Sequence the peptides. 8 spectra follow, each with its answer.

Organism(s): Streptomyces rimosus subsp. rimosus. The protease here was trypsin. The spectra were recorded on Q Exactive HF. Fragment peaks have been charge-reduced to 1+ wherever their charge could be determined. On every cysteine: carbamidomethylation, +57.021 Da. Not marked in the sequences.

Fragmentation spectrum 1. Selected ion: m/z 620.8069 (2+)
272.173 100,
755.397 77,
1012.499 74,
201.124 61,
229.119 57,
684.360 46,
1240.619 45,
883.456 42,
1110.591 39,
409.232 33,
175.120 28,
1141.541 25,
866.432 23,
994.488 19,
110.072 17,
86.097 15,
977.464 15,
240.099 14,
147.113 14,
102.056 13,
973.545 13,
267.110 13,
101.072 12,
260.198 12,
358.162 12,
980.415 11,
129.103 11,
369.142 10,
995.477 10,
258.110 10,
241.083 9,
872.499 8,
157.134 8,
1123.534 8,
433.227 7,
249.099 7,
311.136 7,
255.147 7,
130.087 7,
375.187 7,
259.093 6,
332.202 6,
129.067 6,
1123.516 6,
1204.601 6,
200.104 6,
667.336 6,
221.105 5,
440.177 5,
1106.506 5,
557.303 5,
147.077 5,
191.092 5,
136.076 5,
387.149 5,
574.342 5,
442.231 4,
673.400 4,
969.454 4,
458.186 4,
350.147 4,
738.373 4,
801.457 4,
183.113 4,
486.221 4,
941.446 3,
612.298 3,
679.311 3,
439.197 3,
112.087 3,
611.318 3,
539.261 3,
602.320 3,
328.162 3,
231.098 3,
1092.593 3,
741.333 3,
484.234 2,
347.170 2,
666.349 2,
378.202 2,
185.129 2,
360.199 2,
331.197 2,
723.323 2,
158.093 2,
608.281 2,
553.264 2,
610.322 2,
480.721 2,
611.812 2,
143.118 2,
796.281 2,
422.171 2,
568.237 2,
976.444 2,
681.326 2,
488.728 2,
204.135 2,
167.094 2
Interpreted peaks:
- 175.12: y1 +R
- 272.17: y2 +P
- 409.23: y3 +H
- 684.36: y5 +QF
- 755.40: y6 +A
- 378.20: y6++
- 883.46: y7 +Q
- 442.23: y7++
- 1012.50: y8 +E
- 1141.54: y9 +E
- 229.12: b2 +VE
- 358.16: b3 +E
- 486.22: b4 +Q
- 969.45: b8
- 158.09: y1-NH3
- 255.15: y2-NH3
- 667.34: y5-NH3
- 738.37: y6-NH3
- 866.43: y7-NH3
- 994.49: y8-H2O
- 995.48: y8-NH3
- 1123.53: y9-H2O
- 201.12: a2
- 941.45: a8
- 612.30: prec-NH3++
- 1240.62: prec
- 200.10: int QA
- 231.10: int EE-CO
- 240.10: int EQ-H2O
- 241.08: int EE-H2O
- 258.11: int EQ
- 259.09: int EE
- 328.16: int QAQ
- 347.17: int AQF
- 369.14: int EEQ-H2O
- 387.15: int EEQ
- 458.19: int EEQA
- 484.23: int AQFH
- 101.07: Imm-Q
- 102.06: Imm-E
- 110.07: Imm-H
- 112.09: Imm-R-NH3
First choice: VEEQAQFHPR
Probability: 99%
Precursor error: -0.3 ppm | From protein: Gamma-glutamylputrescine oxidoreductase (puuB1, A0ABY3YVJ4)

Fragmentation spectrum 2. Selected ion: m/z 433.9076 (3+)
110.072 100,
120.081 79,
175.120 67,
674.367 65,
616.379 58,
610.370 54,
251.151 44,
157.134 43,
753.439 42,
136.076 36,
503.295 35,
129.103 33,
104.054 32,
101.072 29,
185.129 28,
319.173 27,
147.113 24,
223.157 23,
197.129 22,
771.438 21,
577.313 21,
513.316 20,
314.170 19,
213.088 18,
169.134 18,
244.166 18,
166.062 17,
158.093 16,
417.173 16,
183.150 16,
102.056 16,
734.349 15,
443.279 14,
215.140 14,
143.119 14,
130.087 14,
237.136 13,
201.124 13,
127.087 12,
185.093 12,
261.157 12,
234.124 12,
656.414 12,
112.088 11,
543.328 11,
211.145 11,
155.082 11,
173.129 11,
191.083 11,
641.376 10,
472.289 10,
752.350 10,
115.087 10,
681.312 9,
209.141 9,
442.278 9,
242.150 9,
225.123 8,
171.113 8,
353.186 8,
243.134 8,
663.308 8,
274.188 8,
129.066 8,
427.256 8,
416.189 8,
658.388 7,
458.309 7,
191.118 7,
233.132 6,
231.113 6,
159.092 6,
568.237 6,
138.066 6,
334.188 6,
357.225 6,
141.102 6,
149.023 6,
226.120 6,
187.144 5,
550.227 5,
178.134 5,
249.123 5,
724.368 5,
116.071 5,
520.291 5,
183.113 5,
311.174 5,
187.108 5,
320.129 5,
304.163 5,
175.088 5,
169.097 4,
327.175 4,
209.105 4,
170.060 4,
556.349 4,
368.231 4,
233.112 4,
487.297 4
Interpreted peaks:
- 175.12: y1 +R
- 274.19: y2 +V
- 520.29: y4 +VM(ox)
- 577.31: y5 +G
- 674.37: y6 +P
- 185.13: b2 +AL
- 314.17: b3 +E
- 427.26: b4 +L
- 158.09: y1-NH3
- 357.23: y3-CH4SO
- 513.32: y5-CH4SO
- 610.37: y6-CH4SO
- 157.13: a2
- 101.07: Imm-Q
- 102.06: Imm-E
- 104.05: Imm-M
- 112.09: Imm-R-NH3
First choice: ALELQAPGVM(ox)VR
Probability: 99%
Precursor error: -0.5 ppm | From protein: ATP synthase subunit alpha (atpA, A0ABY3Z0A8)

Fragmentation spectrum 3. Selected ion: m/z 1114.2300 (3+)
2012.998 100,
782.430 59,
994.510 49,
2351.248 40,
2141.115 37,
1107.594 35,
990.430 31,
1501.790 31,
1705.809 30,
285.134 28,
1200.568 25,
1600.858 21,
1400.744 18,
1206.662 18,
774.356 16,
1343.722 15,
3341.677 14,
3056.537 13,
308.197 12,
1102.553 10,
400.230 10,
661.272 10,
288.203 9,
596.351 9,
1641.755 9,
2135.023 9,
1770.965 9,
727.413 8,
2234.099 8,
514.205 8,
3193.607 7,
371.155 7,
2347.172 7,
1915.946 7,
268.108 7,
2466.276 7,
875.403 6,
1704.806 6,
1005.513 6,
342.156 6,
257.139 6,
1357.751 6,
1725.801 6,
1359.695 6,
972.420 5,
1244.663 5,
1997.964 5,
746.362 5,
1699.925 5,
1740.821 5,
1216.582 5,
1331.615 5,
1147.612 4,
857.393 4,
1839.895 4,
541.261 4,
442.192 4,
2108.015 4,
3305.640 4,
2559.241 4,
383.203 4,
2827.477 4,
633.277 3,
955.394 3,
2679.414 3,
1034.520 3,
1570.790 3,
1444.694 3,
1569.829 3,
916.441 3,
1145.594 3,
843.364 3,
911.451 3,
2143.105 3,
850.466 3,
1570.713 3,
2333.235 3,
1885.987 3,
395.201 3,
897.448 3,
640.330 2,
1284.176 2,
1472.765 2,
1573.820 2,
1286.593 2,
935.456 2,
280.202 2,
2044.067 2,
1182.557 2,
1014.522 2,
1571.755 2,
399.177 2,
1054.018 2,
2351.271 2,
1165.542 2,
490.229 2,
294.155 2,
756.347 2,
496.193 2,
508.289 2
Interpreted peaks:
- 400.23: y3 +PQR
- 596.35: y5 +PV
- 782.43: y6 +W
- 994.51: y8 +PD
- 1107.59: y9 +L
- 1206.66: y10 +V
- 1343.72: y11 +H
- 1400.74: y12 +G
- 1501.79: y13 +T
- 1600.86: y14 +V
- 1699.93: y15 +V
- 850.47: y15++
- 1770.97: y16 +A
- 1885.99: y17 +D
- 2044.07: y19 +SA
- 2141.12: y20 +P
- 2351.25: y22 +PL
- 2466.28: y23 +D
- 1284.18: y24++ +T
- 2827.48: y26 +FL
- 3056.54: y29 +GGD
- 3193.61: y30 +H
- 285.13: b2 +FH
- 342.16: b3 +G
- 399.18: b4 +G
- 514.21: b5 +D
- 661.27: b6 +F
- 774.36: b7 +L
- 875.40: b8 +T
- 990.43: b9 +D
- 1200.57: b11 +PL
- 1570.71: b15
- 1641.76: b16 +A
- 1740.82: b17 +V
- 1839.90: b18 +V
- 1997.96: b20 +TG
- 2135.02: b21 +H
- 2234.10: b22 +V
- 2347.17: b23 +L
- 2559.24: b25 +PD
- 383.20: y3-NH3
- 2333.24: y22-H2O
- 496.19: b5-H2O
- 756.35: b7-H2O
- 857.39: b8-H2O
- 972.42: b9-H2O
- 1182.56: b11-H2O
- 911.45: b18-H2O++
- 257.14: a2
- 633.28: a6
- 746.36: a7
- 294.16: int GHV
- 308.20: int PLP
- 371.16: int PSAD
- 395.20: int VTGH
- 442.19: int PSADA
- 541.26: int PSADAV
First choice: FHGGDFLTDPLPSADAVVTGHVLPDWPVPQR
Probability: 99%
Precursor error: +0.2 ppm | From protein: Demethylspheroidene O-methyltransferase (crtF1, A0ABY3YU44)

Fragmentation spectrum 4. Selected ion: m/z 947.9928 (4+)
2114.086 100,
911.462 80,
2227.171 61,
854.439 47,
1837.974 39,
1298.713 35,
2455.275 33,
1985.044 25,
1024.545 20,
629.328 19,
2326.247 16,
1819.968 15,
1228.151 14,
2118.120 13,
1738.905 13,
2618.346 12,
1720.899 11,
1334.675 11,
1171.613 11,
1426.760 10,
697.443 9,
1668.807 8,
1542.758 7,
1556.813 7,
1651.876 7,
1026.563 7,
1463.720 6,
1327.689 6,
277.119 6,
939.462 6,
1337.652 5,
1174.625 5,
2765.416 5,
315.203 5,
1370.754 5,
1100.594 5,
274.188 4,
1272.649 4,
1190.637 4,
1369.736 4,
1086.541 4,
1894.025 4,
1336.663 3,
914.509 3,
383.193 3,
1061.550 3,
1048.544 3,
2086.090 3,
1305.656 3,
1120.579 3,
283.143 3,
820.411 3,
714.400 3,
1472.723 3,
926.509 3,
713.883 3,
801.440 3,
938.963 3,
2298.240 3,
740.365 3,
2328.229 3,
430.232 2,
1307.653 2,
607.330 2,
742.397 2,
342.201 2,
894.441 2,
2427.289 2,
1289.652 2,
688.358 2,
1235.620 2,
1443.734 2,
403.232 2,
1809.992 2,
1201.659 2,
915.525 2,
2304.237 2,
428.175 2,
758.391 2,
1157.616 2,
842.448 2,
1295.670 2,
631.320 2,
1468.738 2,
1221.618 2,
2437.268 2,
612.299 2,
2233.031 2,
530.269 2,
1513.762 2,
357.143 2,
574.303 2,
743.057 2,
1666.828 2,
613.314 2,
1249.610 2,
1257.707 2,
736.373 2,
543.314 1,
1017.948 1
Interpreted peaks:
- 274.19: y2 +VR
- 403.23: y3 +E
- 629.33: y5 +PE
- 854.44: y7 +PQ
- 911.46: y8 +G
- 1024.55: y9 +L
- 1171.61: y10 +F
- 1334.68: y11 +Y
- 1463.72: y12 +E
- 1190.64: b11
- 1327.69: b12 +H
- 1426.76: b13 +V
- 713.88: b13++
- 742.40: b14++ +G
- 1651.88: b16 +PA
- 1738.91: b17 +S
- 1837.97: b18 +V
- 1985.04: b19 +F
- 2114.09: b20 +E
- 2227.17: b21 +L
- 743.06: b21+++
- 2326.25: b22 +V
- 2455.28: b23 +E
- 1228.15: b23++
- 2618.35: b24 +Y
- 2765.42: b25 +F
- 612.30: y5-NH3
- 740.37: y6-NH3
- 894.44: y8-NH3
- 1720.90: b17-H2O
- 1819.97: b18-H2O
- 1048.54: b20-H2O++
- 2437.27: b23-H2O
- 1809.99: a18
- 2086.09: a20
- 2298.24: a22
- 2427.29: a23
- 277.12: int FE
- 283.14: int GPQ
- 342.20: int ELV
First choice: VLRPGGTYFAQHVGPASVFELVEYFLGPQPEEVR
Probability: 99%
Precursor error: +1.5 ppm | From protein: Methyltransferase type 11 domain-containing protein (SRIMR7_18250, A0ABY3Z2W7)

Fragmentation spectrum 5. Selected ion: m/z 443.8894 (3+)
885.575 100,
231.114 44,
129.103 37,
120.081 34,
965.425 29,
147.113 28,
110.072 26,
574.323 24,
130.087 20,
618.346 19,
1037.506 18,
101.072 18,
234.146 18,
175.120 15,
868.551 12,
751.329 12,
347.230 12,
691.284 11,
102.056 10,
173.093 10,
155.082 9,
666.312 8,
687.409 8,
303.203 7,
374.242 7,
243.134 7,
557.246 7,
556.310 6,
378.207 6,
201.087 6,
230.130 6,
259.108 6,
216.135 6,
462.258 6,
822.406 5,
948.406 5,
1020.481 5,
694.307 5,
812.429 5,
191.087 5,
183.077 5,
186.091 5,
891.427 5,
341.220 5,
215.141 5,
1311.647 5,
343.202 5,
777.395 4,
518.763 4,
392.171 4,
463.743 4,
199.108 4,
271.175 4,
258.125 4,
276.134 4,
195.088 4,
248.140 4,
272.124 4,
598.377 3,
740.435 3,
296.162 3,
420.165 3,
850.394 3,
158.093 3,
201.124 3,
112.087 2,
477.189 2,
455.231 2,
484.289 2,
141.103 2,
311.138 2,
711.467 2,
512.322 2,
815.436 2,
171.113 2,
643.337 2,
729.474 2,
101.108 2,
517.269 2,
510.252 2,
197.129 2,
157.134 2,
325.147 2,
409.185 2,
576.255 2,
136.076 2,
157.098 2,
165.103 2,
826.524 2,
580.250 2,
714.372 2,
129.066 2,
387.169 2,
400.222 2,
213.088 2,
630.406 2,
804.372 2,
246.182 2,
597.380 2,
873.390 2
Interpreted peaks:
- 147.11: y1 +K
- 234.15: y2 +S
- 347.23: y3 +L
- 462.26: y4 +D
- 618.35: y6 +GV
- 378.21: y7++ +H
- 812.43: y8 +G
- 463.74: y9++ +N
- 276.13: b2 +QF
- 129.10: y1-H2O
- 130.09: y1-NH3
- 216.14: y2-H2O
- 455.23: y9-NH3++
- 1037.51: y10-NH3
- 518.76: y10-H2O++
- 258.13: b2-H2O
- 259.11: b2-NH3
- 387.17: b3-NH3
- 557.25: b5-H2O
- 694.31: b6-H2O
- 751.33: b7-H2O
- 850.39: b8-H2O
- 965.43: b9-H2O
- 101.07: a1
- 248.14: a2
- 272.12: int GVD
- 409.19: int HGVD
- 101.11: Imm-K
- 110.07: Imm-H
- 120.08: Imm-F
First choice: QFQNGHGVDLSK
Probability: 99%
Precursor error: -0.7 ppm | From protein: Chaperone protein DnaK (dnaK1, A0ABY3Z805)

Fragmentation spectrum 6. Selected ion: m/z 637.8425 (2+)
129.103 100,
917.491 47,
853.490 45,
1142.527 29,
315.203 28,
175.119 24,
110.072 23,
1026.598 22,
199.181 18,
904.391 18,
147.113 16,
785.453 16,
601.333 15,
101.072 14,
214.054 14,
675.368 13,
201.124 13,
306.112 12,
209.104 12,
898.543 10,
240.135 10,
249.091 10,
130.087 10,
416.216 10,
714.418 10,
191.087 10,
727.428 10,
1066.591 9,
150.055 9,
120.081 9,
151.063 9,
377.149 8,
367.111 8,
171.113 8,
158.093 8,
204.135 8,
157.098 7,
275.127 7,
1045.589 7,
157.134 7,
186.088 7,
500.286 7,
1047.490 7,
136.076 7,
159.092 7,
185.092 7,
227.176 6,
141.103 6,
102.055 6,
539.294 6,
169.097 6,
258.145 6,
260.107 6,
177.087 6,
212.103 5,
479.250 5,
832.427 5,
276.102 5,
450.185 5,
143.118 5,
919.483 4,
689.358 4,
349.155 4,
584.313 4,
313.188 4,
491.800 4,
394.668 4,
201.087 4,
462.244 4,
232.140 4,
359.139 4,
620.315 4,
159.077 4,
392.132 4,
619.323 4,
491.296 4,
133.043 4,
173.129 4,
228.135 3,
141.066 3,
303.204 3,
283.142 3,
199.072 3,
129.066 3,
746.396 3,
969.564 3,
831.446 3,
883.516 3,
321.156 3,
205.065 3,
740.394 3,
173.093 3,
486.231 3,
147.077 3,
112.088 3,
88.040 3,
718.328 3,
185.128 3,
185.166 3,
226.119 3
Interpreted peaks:
- 147.11: y1 +K
- 315.20: y3 +PA
- 500.29: y5 +GQ
- 601.33: y6 +T
- 714.42: y7 +L
- 785.45: y8 +A
- 898.54: y9 +L
- 1026.60: y11 +GA
- 249.09: b2 +TM(ox)
- 306.11: b3 +G
- 377.15: b4 +A
- 832.43: b9
- 129.10: y1-H2O
- 130.09: y1-NH3
- 201.12: y2-NH3
- 185.09: b2-CH4SO
- 359.14: b4-H2O
- 349.16: a4
- 276.10: int M(ox)GA
- 283.14: int GQP
- 313.19: int GALA
- 101.07: Imm-Q
First choice: TM(ox)GALALTGQPAK
Probability: 99%
Precursor error: +0.3 ppm | From protein: Acetylornithine aminotransferase (argD2, A0ABY3ZAG6)

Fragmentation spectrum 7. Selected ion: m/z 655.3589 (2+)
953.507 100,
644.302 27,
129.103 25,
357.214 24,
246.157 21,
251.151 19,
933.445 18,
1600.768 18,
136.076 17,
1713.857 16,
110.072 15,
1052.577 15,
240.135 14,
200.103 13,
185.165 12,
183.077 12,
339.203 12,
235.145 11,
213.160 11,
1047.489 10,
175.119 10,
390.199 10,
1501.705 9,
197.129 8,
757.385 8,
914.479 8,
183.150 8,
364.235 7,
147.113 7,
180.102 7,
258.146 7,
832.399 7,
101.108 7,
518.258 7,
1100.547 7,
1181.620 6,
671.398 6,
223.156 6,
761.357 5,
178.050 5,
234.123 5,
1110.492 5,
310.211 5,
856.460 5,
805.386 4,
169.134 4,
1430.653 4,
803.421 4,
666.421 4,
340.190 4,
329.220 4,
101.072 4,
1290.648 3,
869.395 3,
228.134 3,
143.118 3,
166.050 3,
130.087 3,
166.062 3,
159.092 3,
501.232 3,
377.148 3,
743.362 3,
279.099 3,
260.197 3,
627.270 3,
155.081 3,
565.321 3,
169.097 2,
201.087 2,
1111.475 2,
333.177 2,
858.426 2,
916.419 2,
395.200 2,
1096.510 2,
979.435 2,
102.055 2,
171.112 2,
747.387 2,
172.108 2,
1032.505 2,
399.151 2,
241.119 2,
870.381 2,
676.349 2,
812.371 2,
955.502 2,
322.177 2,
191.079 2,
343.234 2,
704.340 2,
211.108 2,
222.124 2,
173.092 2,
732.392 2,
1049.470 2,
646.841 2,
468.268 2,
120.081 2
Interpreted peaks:
- 175.12: y1 +R
- 246.16: y2 +A
- 644.30: y6
- 757.39: y7 +L
- 856.46: y8 +V
- 953.51: y9 +P
- 1052.58: y10 +V
- 1181.62: y11 +E
- 258.15: b2 +KE
- 357.21: b3 +V
- 666.42: b6 +PVL
- 627.27: y6-NH3
- 240.14: b2-H2O
- 241.12: b2-NH3
- 339.20: b3-H2O
- 340.19: b3-NH3
- 101.11: a1
- 329.22: a3
- 646.84: prec-NH3++
- 310.21: int PVL
- 399.15: int PGED
- 102.06: Imm-E
First choice: KEVPVLPGEDAR
Probability: 99%
Precursor error: -0.4 ppm | From protein: asparagine synthase (glutamine-hydrolyzing) (asnO2, A0ABY3YU25)

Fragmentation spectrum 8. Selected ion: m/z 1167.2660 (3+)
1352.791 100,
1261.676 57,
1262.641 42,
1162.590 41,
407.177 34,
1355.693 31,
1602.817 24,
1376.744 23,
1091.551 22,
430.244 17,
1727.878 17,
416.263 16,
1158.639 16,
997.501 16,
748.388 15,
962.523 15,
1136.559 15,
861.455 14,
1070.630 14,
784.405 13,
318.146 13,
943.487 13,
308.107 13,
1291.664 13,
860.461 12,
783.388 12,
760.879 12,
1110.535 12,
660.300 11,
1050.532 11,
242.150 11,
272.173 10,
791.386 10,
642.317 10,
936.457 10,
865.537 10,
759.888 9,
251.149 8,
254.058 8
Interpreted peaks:
- 416.26: y3 +QLR
- 748.39: y6 +NMS
- 861.46: y7 +L
- 962.52: y8 +T
- 1091.55: y9 +E
- 1162.59: y10 +A
- 1261.68: y11 +V
- 1602.82: y15
- 1136.56: y22++
- 791.39: b8
- 660.30: b7-H2O
- 760.88: b15-NH3++
First choice: GGTDFTVLPVQLHGDAAFAGQGVVAETLNMSQLR
Probability: 90%
Precursor error: +5.6 ppm | From protein: Multifunctional 2-oxoglutarate metabolism enzyme (kgd, A0ABY3YYC2)